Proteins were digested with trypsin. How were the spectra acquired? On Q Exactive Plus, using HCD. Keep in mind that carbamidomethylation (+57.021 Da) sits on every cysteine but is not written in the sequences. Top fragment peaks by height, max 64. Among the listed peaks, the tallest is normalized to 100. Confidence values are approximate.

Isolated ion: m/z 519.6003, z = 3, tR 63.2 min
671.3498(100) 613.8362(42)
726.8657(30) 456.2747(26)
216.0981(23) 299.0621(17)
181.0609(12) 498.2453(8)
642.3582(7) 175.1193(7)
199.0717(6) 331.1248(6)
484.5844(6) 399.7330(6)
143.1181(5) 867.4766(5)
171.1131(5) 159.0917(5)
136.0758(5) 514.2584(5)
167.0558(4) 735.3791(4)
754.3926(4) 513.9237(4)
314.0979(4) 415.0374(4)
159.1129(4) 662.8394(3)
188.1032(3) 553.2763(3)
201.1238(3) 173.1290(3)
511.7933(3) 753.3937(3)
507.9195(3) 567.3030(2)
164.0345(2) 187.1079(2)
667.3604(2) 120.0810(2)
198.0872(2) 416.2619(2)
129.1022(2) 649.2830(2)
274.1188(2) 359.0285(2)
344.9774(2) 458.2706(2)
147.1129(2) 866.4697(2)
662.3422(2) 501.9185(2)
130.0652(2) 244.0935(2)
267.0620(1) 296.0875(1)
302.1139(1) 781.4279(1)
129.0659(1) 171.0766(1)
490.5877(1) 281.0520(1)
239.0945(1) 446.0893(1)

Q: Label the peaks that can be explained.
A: 175.12 y_1 | 416.26 y_3 | 642.36 y_5 | 399.73 y_6++ | 456.27 y_7++ | 613.84 y_9++ | 671.35 y_10++ | 735.38 y_11++ | 490.59 y_11+++ | 216.10 b_2 | 331.12 b_3 | 781.43 y_6-NH3 | 511.79 y_8-H2O++ | 662.34 y_10-H2O++ | 662.84 y_10-NH3++ | 726.87 y_11-NH3++ | 198.09 b_2-H2O | 199.07 b_2-NH3 | 314.10 b_3-NH3 | 188.10 a_2 | 513.92 prec-NH3+++ | 244.09 int QD | 274.12 int DW-CO | 302.11 int DW | 159.09 imm. W | 514.26 prec-NH3+++ isotope

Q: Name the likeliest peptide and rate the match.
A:
  SQDWEIRPEQIR (prob. 0.99)